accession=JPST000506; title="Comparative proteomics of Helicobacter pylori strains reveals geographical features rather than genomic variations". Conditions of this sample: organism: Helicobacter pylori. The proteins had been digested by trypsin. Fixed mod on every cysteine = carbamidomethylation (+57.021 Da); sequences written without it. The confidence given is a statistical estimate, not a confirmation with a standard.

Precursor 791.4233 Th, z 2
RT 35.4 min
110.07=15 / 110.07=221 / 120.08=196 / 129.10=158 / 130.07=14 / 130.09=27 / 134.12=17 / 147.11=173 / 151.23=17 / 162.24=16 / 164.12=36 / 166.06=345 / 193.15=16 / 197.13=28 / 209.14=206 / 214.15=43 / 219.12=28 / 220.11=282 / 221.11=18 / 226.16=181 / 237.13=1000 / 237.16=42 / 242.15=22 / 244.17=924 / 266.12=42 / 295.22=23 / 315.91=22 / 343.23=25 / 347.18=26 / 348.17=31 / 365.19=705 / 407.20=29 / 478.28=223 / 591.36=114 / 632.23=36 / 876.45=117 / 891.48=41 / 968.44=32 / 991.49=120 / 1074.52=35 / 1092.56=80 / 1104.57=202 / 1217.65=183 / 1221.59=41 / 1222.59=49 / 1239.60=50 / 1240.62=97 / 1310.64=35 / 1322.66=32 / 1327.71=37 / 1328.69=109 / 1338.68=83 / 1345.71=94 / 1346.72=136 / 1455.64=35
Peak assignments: 147.11 -> y1 +K, 244.17 -> y2 +P, 343.23 -> y3 +V, 876.45 -> y8, 991.49 -> y9 +D, 1104.57 -> y10 +L, 1217.65 -> y11 +I, 1345.71 -> y12 +Q, 237.13 -> b2 +VH, 365.19 -> b3 +Q, 478.28 -> b4 +I, 591.36 -> b5 +L, 891.48 -> b8 +DNA, 1092.56 -> b10 +NS, 1239.60 -> b11 +F, 1338.68 -> b12 +V, 129.10 -> y1-18, 130.09 -> y1-17, 226.16 -> y2-18, 1327.71 -> y12-18, 1328.69 -> y12-17, 219.12 -> b2-18, 347.18 -> b3-18, 348.17 -> b3-17, 1074.52 -> b10-18, 1221.59 -> b11-18, 1222.59 -> b11-17, 209.14 -> a2, 197.13 -> int(VP), 214.15 -> int(QI-28), 242.15 -> int(QI), 266.12 -> int(HQ), 110.07 -> imm. H, 120.08 -> imm. F, 1346.72 -> y12+i
Proposed peptide: VHQILDNANSFVPK (99%)
Modifications: none | Molecular formula: C71H112N20O21 | Theoretical neutral mass: 1580.8311 Da | Mass error: +0.6 ppm | Explained intensity: 83% | Bonds covered: 10 of 13 | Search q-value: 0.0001 | Species: Helicobacter pylori | Neutral mass: 1580.832 Da | Residues whose order the peaks leave open: V1-H2, N7-A8, N9-S10